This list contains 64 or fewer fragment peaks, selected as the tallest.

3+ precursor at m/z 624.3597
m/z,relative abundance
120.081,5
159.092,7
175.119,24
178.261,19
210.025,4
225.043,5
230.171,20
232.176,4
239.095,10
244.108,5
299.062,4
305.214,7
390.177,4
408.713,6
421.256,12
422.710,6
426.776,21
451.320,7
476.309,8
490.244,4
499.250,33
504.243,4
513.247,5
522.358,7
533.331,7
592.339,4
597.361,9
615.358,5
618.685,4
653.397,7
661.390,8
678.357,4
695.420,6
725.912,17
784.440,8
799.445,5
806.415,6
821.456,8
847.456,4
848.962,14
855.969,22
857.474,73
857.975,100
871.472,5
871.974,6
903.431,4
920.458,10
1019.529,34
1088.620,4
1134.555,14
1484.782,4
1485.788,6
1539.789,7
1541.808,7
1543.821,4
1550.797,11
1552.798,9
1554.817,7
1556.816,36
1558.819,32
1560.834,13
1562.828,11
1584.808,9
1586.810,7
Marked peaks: y1 = 175.119; y3 = 421.256; y5 = 678.357; y6 = 806.415; y7 = 920.458; y8 = 1019.529; y9 = 1134.555; b2^2 = 426.776; b3^2 = 476.309; b4^2 = 533.331; b5^2 = 597.361; b6^2 = 661.390; b7^2 = 725.912; b8^2 = 799.445; y7-NH3 = 903.431; precursor-NH3^3 = 618.685; int. QEFV = 504.243; immonium F = 120.081; intact tag = 305.214
Top hit: [TMTpro]-K[TMTpro]DVNQQEFVR (0.99)
Modified residues: a TMTpro tag on the N-terminus and a TMTpro tag on K1 | Theoretical neutral mass: 1870.0558 Da | Precursor mass error: +0.8 ppm | Backbone bonds with an ion: 9 of 9 | From protein: Small ribosomal subunit protein eS19 (Rps19, Q9CZX8) | Protein's organism: Mus musculus | Neutral mass: 1870.057 Da | Order not shown by the fragments: none

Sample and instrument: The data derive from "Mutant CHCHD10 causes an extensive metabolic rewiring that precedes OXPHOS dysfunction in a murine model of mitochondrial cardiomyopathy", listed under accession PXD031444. The material is from Mus musculus. The sample: material: heart. Digestion: trypsin. The spectra come from Orbitrap Fusion Lumos, and fragmentation was by HCD.